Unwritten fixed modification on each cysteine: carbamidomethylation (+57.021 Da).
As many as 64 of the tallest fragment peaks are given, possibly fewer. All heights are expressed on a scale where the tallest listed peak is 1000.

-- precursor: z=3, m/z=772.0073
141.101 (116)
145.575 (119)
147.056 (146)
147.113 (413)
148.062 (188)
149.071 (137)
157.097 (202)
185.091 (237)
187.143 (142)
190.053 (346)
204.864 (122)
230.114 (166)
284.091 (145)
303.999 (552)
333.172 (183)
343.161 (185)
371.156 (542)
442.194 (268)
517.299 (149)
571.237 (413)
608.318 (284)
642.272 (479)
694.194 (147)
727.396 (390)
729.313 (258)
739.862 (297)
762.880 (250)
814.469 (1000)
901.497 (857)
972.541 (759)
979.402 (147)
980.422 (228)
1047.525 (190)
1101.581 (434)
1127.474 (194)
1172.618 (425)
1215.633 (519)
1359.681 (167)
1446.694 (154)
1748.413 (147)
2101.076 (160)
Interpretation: [+42.0106]-M[+15.9949]M[+15.9949]CGGTSATQPATAETQAIADK - highly likely
Mods: acetylation on the N-terminus, oxidation on M1 and oxidation on M2; Monoisotopic mass: 2312.9923 Da; Precursor error: +3.4 ppm; Matched intensity: 18%; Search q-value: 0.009; Neutral mass: 2313.000 Da; Order taken from the database: M2-Q10, P11-A12, T13-Q17, A18-I19, A20-D21
Labelled peaks:
- 1215.633: y12
- 147.113: y1
- 190.053: b1
- 608.318: y12++
- 1047.525: y10
- 333.172: y3
- 517.299: y5
- 694.194: b6-H2O

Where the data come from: The sample comes from Bos taurus. Sample conditions: material: hypothalamic arcuate nucleus. enzyme=trypsin. Mass spectrometer Q Exactive HF, fragmentation HCD.